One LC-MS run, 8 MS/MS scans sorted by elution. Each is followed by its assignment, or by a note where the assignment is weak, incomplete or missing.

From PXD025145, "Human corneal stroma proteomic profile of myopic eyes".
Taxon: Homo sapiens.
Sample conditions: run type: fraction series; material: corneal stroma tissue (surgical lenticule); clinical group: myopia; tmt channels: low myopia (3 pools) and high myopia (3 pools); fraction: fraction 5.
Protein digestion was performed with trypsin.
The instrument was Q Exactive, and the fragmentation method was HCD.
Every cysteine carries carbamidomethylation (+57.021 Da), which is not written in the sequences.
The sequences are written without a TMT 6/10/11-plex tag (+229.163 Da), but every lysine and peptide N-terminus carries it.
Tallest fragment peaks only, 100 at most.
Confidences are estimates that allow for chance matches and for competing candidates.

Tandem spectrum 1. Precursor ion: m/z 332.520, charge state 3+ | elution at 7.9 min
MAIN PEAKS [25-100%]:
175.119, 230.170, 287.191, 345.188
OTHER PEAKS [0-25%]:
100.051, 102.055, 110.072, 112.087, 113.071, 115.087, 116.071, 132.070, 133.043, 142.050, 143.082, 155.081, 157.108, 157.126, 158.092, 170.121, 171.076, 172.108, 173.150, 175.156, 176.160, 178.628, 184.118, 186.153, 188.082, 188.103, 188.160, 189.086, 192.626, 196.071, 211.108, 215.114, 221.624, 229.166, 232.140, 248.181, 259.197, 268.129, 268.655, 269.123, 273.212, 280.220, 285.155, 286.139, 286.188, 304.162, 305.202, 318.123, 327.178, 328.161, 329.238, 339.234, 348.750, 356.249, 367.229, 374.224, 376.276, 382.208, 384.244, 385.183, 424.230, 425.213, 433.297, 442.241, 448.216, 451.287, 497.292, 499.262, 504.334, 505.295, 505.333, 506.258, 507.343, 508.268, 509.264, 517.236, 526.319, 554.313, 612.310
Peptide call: GPP(+15.99)GPP(+15.99)GR
Match probability: 75%
Peaks accounted for: 287.191 is b1, 345.188 is y3, 230.170 is cleaved tag, 175.119 is y1, 554.313 is b4, 384.244 is b2, 158.092 is y1-NH3, 526.319 is a4, 442.241 is y4, 259.197 is a1, 328.161 is y3-NH3, 499.262 is y5, 171.076 is int P(+15.99)G, 112.087 is R-NH3 immonium, 497.292 is b3, 221.624 is y4^2, 612.310 is y6, 215.114 is y2-NH3, 143.082 is int P(+15.99)G-CO, 155.081 is int GP, 232.140 is y2, 268.129 is int PP(+15.99)G, 425.213 is y4-NH3, 157.108 is y1-H2O, 211.108 is int PP(+15.99), 424.230 is y4-H2O, 327.178 is y3-H2O, 356.249 is a2

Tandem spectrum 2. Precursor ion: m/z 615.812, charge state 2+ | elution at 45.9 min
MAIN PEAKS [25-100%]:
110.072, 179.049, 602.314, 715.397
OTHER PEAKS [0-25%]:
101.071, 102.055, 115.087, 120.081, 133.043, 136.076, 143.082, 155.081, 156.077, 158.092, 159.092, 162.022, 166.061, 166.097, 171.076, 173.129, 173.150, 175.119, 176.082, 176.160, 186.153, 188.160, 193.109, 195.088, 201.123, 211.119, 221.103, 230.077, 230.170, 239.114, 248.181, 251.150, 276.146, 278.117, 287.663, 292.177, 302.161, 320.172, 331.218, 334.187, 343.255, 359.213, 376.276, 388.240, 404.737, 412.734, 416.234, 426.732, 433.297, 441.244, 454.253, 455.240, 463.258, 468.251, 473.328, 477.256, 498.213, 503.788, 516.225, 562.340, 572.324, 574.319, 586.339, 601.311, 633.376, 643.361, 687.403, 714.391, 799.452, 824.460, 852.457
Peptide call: EGWIHTVC
Match probability: 98%
Peaks accounted for: 110.072 is H immonium, 602.314 is b3, 715.397 is b4, 179.049 is y1, 574.319 is a3, 230.170 is cleaved tag, 468.251 is b6-H2O^2, 416.234 is b2, 687.403 is a4, 221.103 is int HT-H2O, 426.732 is b5^2, 239.114 is int HT, 173.129 is int TV-CO, 477.256 is b6^2, 359.213 is b1, 133.043 is C(cam) immonium, 278.117 is y2, 498.213 is y4-H2O, 201.123 is int TV, 331.218 is a1, 251.150 is int IH, 852.457 is b5, 159.092 is W immonium, 824.460 is a5, 102.055 is E immonium, 211.119 is int HT-CO, 388.240 is a2, 516.225 is y4

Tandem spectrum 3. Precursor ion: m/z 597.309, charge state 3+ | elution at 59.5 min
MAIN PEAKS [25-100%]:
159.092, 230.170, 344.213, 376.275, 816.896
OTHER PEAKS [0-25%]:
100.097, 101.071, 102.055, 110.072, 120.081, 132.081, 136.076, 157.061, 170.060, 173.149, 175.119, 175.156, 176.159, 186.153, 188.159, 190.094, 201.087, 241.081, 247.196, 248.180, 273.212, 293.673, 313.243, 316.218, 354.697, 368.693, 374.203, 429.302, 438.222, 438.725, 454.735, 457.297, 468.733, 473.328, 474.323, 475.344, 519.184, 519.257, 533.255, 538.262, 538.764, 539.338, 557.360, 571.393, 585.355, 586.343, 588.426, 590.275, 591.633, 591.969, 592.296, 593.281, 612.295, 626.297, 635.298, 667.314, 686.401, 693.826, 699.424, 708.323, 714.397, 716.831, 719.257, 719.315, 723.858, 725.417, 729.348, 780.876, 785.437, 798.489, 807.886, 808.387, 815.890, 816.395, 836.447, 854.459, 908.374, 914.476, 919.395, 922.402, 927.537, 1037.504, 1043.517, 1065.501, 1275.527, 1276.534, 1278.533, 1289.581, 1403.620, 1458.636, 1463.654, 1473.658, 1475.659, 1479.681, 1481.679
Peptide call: NLQEAEEWYK, carrying a sodium ion in place of a proton (+21.982 Da) at an undetermined site
Match probability: 90%
Peaks accounted for: 230.170 is cleaved tag, 376.275 is y1, 159.092 is W immonium, 344.213 is b1, 538.764 is y6^2, 539.338 is y2, 714.397 is b4, 136.076 is Y immonium, 585.355 is b3, 457.297 is b2, 102.055 is E immonium, 438.725 is y4^2, 725.417 is y3, 316.218 is a1, 429.302 is a2, 686.401 is a4, 785.437 is b5, 914.476 is b6, 723.858 is y9^2, 591.969 is prec-NH3^3 iso1, 591.633 is prec-NH3^3, 1065.501 is b7, 354.697 is y3-NH3^2, 557.360 is a3, 1037.504 is a7, 667.314 is y8^2, 101.071 is Q immonium

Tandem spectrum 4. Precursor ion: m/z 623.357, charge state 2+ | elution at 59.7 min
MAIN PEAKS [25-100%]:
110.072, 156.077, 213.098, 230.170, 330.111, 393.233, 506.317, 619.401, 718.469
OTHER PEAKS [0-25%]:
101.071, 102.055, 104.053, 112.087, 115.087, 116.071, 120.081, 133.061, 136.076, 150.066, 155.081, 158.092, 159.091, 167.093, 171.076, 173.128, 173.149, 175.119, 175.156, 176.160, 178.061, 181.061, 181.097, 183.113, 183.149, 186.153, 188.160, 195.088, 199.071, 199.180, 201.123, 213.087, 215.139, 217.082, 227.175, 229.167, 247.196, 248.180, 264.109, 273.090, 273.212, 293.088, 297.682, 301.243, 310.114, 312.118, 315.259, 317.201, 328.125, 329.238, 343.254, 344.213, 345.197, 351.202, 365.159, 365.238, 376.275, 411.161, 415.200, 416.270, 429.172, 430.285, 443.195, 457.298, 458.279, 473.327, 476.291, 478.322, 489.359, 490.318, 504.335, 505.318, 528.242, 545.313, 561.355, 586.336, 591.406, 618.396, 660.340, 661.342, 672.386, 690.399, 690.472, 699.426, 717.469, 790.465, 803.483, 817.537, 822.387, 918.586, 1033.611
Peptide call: YLIVVTDGH
Match probability: 99%
Peaks accounted for: 110.072 is H immonium, 156.077 is y1, 230.170 is cleaved tag, 619.401 is b3, 213.098 is y2, 506.317 is b2, 718.469 is b4, 393.233 is b1, 195.088 is y2-H2O, 328.125 is y3, 136.076 is Y immonium, 429.172 is y4, 365.238 is a1, 817.537 is b5, 478.322 is a2, 591.406 is a3, 173.128 is int VT-CO, 411.161 is y4-H2O, 201.123 is int VT, 310.114 is y3-H2O, 1033.611 is b7, 690.472 is a4, 227.175 is int LI, 528.242 is y5, 183.113 is int VT-H2O, 217.082 is int TD, 199.071 is int TD-H2O, 199.180 is int LI-CO, 918.586 is b6

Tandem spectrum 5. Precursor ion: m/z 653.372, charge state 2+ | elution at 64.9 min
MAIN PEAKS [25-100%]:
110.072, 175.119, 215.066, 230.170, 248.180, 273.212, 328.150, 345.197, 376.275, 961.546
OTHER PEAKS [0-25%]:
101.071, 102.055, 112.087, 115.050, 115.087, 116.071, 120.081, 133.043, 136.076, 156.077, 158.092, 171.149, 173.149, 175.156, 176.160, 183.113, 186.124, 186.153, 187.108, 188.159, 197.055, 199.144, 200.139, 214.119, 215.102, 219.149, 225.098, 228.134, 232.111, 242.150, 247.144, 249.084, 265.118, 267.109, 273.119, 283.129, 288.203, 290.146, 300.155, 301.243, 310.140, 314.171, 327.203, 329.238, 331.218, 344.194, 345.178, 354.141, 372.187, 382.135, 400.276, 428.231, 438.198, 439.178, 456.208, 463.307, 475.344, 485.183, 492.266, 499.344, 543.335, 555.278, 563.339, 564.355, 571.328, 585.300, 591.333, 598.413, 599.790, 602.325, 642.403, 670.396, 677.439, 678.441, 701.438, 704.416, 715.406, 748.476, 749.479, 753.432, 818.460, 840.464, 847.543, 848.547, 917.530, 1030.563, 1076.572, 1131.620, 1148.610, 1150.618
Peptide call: N(+0.98)FVINVVN(+0.98)R
Match probability: 99%
Peaks accounted for: 345.197 is b1, 175.119 is y1, 230.170 is cleaved tag, 961.546 is y8, 818.460 is b5, 591.333 is b3, 120.081 is F immonium, 158.092 is y1-NH3, 492.266 is b2, 704.416 is b4, 112.087 is R-NH3 immonium, 273.119 is y2-NH3, 327.203 is int VIN, 917.530 is b6, 372.187 is y3-NH3, 585.300 is y5-NH3, 314.171 is int VVN(+0.98), 715.406 is y6, 290.146 is y2, 563.339 is a3, 602.325 is y5, 1131.620 is b8

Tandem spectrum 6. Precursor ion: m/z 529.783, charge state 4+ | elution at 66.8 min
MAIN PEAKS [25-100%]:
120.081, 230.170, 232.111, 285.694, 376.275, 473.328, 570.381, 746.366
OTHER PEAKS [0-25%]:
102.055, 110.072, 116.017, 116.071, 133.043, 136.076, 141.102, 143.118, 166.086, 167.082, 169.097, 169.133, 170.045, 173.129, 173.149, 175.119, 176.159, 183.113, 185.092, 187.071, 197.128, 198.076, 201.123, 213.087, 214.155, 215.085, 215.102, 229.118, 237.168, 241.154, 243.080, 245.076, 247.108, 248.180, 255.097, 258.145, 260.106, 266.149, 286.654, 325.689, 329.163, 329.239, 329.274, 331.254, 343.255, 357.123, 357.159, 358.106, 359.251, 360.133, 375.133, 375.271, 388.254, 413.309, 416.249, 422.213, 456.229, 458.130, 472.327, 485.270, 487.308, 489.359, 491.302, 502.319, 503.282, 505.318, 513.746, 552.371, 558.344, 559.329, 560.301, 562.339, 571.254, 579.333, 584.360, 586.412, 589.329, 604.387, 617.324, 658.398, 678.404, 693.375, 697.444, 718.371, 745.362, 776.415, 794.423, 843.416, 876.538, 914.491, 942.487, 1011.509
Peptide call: WSGGEPVCVDIDPPK picked at isotope +2
Match probability: 99%
Peaks accounted for: 473.328 is y2, 376.275 is y1, 746.366 is b5, 230.170 is cleaved tag, 285.694 is y3^2, 570.381 is y3, 232.111 is int VC-CO, 375.133 is int CVD, 718.371 is a5, 617.324 is b4, 133.043 is C(cam) immonium, 169.133 is int PV-CO, 102.055 is E immonium, 237.168 is y2^2, 260.106 is int VC, 357.159 is int PVC, 416.249 is b1, 197.128 is int PV, 571.254 is int PVCVD, 560.301 is b3, 942.487 is b7, 201.123 is int DI-CO, 503.282 is b2, 229.118 is int DI, 187.071 is int GE, 185.092 is int DP-CO, 589.329 is a4, 914.491 is a7, 843.416 is b6, 388.254 is a1, 215.102 is int VD, 456.229 is int PVCV, 359.251 is y1-NH3, 552.371 is y3-H2O, 485.270 is b2-H2O, 213.087 is int DP

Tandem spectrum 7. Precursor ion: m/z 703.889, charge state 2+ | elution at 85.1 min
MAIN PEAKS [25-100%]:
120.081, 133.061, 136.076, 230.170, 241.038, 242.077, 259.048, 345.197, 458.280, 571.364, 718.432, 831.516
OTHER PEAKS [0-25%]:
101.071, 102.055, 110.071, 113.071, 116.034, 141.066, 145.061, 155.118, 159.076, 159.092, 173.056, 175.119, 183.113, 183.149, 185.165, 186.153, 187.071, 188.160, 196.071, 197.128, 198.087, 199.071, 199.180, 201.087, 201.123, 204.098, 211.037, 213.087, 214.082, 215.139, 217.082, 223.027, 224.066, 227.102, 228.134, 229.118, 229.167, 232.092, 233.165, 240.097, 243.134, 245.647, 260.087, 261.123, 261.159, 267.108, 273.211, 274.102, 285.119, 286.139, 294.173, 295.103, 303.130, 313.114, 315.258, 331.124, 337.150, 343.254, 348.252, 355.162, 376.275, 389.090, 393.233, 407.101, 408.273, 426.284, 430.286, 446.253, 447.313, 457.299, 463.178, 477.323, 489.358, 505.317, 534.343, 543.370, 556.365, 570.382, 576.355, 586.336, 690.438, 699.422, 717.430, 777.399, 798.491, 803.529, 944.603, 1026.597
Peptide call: DIIFLLDGSAN
Match probability: 99%
Peaks accounted for: 718.432 is b4, 571.364 is b3, 133.061 is y1, 230.170 is cleaved tag, 458.280 is b2, 831.516 is b5, 345.197 is b1, 120.081 is F immonium, 242.077 is int DGS-H2O, 430.286 is a2, 204.098 is y2, 187.071 is y2-NH3, 690.438 is a4, 145.061 is int GS, 260.087 is int DGS, 159.076 is int SA, 229.118 is int LD, 173.056 is int DG, 543.370 is a3, 944.603 is b6, 201.123 is int LD-CO, 331.124 is y4-NH3, 141.066 is int SA-H2O, 233.165 is int IF-CO, 261.159 is int IF, 463.178 is y5, 274.102 is y3-NH3, 116.034 is y1-NH3, 286.139 is int LDG

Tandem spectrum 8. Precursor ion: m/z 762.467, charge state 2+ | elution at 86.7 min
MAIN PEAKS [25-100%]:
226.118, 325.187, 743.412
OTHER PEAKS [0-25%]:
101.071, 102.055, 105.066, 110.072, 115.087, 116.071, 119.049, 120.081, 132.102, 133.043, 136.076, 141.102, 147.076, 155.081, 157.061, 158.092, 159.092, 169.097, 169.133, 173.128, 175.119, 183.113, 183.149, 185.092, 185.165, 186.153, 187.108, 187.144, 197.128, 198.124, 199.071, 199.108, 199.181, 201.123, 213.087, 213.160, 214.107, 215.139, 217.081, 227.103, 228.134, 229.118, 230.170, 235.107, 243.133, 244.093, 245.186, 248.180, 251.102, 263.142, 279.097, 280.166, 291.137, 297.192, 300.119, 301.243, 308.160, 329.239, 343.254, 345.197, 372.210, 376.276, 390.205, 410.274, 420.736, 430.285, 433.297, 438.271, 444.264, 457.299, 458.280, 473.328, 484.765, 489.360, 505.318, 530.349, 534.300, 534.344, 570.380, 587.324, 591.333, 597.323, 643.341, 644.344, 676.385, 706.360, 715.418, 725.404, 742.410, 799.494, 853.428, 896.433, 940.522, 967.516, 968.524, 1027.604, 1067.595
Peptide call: VEEGVPQVLVLI
Match probability: 99%
Peaks accounted for: 743.412 is b5, 325.187 is int VPQ, 644.344 is b4, 230.170 is cleaved tag, 968.524 is b7, 715.418 is a5, 245.186 is y2, 102.055 is E immonium, 1067.595 is b8, 329.239 is b1, 458.280 is b2, 587.324 is b3, 438.271 is int PQVL, 101.071 is Q immonium, 301.243 is a1, 132.102 is y1, 430.285 is a2, 725.404 is b5-H2O